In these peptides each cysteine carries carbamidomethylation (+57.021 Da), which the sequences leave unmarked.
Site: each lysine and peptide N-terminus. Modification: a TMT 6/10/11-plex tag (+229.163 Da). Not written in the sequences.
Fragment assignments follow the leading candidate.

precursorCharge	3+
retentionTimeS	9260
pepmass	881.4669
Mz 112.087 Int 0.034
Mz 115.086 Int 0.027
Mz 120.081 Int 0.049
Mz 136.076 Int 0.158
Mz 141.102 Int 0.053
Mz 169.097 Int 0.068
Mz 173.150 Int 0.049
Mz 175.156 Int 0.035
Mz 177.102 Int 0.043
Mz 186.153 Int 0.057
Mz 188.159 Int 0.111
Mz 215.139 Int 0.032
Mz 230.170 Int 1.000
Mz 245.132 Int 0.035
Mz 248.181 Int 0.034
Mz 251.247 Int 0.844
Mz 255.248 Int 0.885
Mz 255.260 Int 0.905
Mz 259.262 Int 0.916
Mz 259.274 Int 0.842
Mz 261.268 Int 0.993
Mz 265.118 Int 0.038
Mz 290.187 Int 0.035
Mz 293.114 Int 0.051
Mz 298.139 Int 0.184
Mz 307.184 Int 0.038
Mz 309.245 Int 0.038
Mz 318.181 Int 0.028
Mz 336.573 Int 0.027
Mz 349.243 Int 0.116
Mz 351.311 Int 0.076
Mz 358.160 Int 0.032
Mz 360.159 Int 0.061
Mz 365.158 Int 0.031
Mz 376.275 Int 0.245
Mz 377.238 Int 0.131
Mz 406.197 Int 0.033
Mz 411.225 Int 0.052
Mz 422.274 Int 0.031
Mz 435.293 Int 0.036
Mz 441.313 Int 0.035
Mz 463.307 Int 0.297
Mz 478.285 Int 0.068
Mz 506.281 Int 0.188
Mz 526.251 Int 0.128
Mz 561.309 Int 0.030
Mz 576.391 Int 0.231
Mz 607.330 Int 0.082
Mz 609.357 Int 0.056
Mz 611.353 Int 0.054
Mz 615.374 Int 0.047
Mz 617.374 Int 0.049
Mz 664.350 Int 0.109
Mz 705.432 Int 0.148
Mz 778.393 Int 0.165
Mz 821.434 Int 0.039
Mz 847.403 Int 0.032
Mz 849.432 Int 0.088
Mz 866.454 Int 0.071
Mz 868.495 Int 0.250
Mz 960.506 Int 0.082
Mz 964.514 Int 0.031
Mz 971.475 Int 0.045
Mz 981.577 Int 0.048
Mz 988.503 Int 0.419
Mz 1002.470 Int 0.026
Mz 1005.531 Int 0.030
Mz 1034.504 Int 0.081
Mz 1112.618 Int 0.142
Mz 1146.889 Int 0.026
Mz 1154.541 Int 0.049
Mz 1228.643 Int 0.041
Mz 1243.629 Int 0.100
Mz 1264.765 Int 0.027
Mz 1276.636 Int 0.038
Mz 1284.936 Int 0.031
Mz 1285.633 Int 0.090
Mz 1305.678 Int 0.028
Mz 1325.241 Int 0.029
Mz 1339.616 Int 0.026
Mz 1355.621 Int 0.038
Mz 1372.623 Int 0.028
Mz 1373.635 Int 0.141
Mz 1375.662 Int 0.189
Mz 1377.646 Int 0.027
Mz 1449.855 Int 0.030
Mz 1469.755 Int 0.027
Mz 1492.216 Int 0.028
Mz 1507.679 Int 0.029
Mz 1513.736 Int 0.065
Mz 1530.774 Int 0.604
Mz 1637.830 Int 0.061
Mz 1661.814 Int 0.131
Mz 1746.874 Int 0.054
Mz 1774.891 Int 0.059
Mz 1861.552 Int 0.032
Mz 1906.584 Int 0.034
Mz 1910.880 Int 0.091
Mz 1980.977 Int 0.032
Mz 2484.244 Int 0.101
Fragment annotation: 376.28 (y1 +K), 463.31 (y2 +S), 576.39 (y3 +L), 705.43 (y4 +E), 868.50 (y5 +Y), 981.58 (y6 +L), 1112.62 (y7 +M), 377.24 (b1 +F), 506.28 (b2 +E), 607.33 (b3 +T), 664.35 (b4 +G), 778.39 (b5 +N), 849.43 (b6 +A), 1005.53 (b7 +R), 1530.77 (b12), 1661.81 (b13 +M), 1774.89 (b14 +L), 988.50 (b7-NH3), 1285.63 (b10-NH3), 1513.74 (b12-NH3), 349.24 (a1), 478.29 (a2), 821.43 (a6), 298.14 (int(PAE)), 358.16 (int(EID)), 360.16 (int(IDM)), 406.20 (int(LYE)), 411.23 (int(PAEI)), 526.25 (int(PAEID)), 112.09 (imm(R-NH3)), 120.08 (imm(F)), 136.08 (imm(Y)), 230.17 (tag ion)
Peptide candidates: {"FETGNARPAEIDMLYELSK": "99%"}
Modifications: only the fixed ones
Chemical formula: C112[13C]8H190N26[15N]2O36S
Matched intensity: 40%
Cleavages seen: 14 of 18
Species: Mytilus galloprovincialis
Observed mass: 2641.379 Da

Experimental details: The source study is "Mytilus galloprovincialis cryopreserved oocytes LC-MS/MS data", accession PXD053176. Organism: Mytilus galloprovincialis. Recorded for this sample: material: oocytes; multiplexed conditions: seawater control, DMSO 1.5 M, ethylene glycol 1.5 M, each cryoprotectant with flash freezing or monitored slow freezing; fraction: 5. Cleavage enzyme: trypsin. Acquisition was done on LTQ Orbitrap Elite.